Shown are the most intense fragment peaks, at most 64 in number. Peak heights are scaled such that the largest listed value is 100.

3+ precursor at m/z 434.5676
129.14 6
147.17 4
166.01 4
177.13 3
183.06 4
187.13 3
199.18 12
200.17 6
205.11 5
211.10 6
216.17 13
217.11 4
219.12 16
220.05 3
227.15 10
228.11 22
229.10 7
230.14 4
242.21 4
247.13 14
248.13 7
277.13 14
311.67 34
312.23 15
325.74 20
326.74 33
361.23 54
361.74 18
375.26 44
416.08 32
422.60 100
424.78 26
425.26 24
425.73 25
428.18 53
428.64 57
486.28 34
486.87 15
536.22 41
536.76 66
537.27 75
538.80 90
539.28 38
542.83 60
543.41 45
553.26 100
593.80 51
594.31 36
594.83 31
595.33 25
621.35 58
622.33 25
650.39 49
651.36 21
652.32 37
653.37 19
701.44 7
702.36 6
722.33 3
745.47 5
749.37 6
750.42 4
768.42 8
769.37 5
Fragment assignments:
- 147.17: y1+
- 553.26: y4+
- 277.13: y4++
- 652.32: y5+
- 326.74: y5++
- 242.21: b2+
- 650.39: b6+
- 325.74: b6++
- 749.37: b7+
- 375.26: b7++
- 129.14: y1-H2O+
- 651.36: b6+ 13C
- 653.37: y5+ 13C
Peptide call: LKGFGFVNYEK
Confidence: 0.99
PTMs: none | Formula: C63H92N14O16 | Monoisotopic mass: 1300.6816 Da | Mass error: -0.5 ppm | Bond coverage: 4 of 10 | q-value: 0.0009 | Measured neutral mass: 1300.681 Da | Order not fixed by the main ion series: L1-K2, G3-F6, N8-E10

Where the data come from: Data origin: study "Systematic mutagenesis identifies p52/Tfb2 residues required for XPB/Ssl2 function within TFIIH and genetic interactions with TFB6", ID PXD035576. The sample was sourced from Saccharomyces cerevisiae. Experimental condition: material: Rad3-protein A immunoprecipitate (TFIIH) from whole-cell extract; medium: CSM minus leucine; extract: IgG pull-down, TEV elution, trypsin digest. Digest: trypsin. Data acquired on Orbitrap Eclipse. Fragment tolerance: 0.5 m/z.